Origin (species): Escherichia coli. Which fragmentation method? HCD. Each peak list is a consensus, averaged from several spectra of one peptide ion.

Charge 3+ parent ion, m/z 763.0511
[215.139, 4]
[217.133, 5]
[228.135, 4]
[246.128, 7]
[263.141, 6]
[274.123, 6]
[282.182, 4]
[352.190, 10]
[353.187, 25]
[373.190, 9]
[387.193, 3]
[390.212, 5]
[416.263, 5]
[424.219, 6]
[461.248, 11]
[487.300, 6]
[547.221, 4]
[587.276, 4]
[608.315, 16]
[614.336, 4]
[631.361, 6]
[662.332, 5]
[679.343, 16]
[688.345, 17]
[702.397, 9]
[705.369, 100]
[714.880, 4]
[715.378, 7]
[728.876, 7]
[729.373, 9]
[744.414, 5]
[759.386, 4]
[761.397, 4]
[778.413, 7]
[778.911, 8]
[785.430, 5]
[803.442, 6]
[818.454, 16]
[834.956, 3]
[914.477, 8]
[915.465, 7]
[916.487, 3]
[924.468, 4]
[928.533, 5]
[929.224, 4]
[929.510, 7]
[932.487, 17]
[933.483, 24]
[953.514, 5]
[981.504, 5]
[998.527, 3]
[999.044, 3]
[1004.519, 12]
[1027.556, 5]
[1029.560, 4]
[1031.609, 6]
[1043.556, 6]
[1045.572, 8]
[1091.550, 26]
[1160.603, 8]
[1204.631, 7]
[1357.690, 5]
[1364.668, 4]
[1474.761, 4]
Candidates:
- Q(pyro)VAAALVQAGN(deam)VAEGYVN(deam)GMLAR (90%)
PTMs: cyclisation to pyroglutamate on Q1, deamidation on N11 and deamidation on N18 | Molecular formula: C99H159N27O33S | Intensity explained: 16% | Source protein: Multiphosphoryl transfer protein (fruB, P69811) | Location: 24-46 | Residues whose order the peaks leave open: Q1-A4, L6-E14, N18-R23
Matched peaks: 662.332 (y6); 761.397 (y7); 924.468 (y8); 981.504 (y9); 932.487 (y18(2+)); 353.187 (b4); 424.219 (b5); 818.454 (b9-17); 1160.603 (b13-17)